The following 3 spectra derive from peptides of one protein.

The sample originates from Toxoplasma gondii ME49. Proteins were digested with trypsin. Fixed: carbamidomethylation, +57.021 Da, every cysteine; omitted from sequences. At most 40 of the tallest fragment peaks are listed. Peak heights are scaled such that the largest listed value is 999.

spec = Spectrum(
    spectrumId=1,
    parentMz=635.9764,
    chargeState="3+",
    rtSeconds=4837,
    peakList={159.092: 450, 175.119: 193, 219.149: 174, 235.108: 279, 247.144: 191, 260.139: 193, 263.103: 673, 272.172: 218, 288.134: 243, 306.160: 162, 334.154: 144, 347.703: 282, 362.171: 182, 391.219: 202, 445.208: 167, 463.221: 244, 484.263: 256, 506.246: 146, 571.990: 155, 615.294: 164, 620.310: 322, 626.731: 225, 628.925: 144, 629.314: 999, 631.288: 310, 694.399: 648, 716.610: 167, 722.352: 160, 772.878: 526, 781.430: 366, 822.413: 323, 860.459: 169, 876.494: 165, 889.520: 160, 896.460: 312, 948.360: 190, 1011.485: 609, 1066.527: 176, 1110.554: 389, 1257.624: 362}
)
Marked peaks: 175.12 = y1+ | 484.26 = y4+ | 694.40 = y6+ | 347.70 = y6++ | 781.43 = y7+ | 391.22 = y7++ | 896.46 = y8+ | 1011.49 = y9+ | 506.25 = y9++ | 1110.55 = y10+ | 1257.62 = y11+ | 629.31 = y11++ | 722.35 = y12++ | 772.88 = y13++ | 822.41 = y14++ | 263.10 = b2+ | 362.17 = b3+ | 463.22 = b4+ | 620.31 = y11-H2O++ | 445.21 = b4-H2O+ | 631.29 = b5-H2O+ | 235.11 = a2+ | 219.15 = int FV-CO | 247.14 = int FV | 260.14 = int TW-CO | 288.13 = int TW | 306.16 = int WF-CO | 334.15 = int WF | 159.09 = W immonium
Ranked matches:
1) FDVTWFVDDSPLAHTR - 0.99

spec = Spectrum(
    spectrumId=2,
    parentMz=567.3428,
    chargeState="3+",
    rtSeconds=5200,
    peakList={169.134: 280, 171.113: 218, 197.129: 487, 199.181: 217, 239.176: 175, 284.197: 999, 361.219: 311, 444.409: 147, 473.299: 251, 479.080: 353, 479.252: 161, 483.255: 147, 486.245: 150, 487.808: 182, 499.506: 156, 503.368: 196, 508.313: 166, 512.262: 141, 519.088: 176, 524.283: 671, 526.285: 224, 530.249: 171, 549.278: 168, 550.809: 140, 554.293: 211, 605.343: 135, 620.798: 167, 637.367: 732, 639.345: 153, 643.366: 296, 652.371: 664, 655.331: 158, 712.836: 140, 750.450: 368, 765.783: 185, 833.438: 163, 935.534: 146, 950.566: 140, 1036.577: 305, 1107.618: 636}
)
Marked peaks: 361.22 = y3+ | 524.28 = y4+ | 637.37 = y5+ | 750.45 = y6+ | 935.53 = y8+ | 1036.58 = y9+ | 1107.62 = y10+ | 652.37 = y12++ | 171.11 = b2+ | 284.20 = b3+ | 950.57 = b10+ | 643.37 = y12-H2O++ | 169.13 = int PV-CO | 197.13 = int PV | 483.26 = int PVATN | 554.29 = int PVATNA
Ranked matches:
1) GLLLPVATNALLYSVR - 0.99

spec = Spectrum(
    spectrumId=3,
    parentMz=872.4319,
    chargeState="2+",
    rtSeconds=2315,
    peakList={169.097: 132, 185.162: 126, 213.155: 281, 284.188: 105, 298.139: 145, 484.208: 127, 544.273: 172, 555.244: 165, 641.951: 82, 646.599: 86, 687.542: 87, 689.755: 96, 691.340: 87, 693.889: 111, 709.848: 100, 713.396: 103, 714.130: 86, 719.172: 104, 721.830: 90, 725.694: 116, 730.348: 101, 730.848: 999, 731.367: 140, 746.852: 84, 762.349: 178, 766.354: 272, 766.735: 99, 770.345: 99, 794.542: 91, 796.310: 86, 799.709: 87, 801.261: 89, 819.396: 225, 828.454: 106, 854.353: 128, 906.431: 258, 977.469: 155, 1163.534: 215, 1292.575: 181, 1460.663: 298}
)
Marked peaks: 544.27 = y6+ | 691.34 = y7+ | 819.40 = y9+ | 906.43 = y10+ | 977.47 = y11+ | 1163.53 = y13+ | 1292.58 = y14+ | 1460.66 = y16+ | 766.35 = y17++ | 721.83 = y16-H2O++ | 185.16 = a2+ | 169.10 = int AP | 298.14 = int PAE | 555.24 = int PAEGEA
Ranked matches:
1) VLAPAEGEASGAFGPGGEK - 0.99

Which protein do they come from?
AP2 domain transcription factor AP2X-1 (AP2X1, S8G6D4).

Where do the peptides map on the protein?
VLAPAEGEASGAFGPGGEK (574-592), FDVTWFVDDSPLAHTR (648-663), GLLLPVATNALLYSVR (826-841).

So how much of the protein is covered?
51 of 1292 residues; coverage 4%.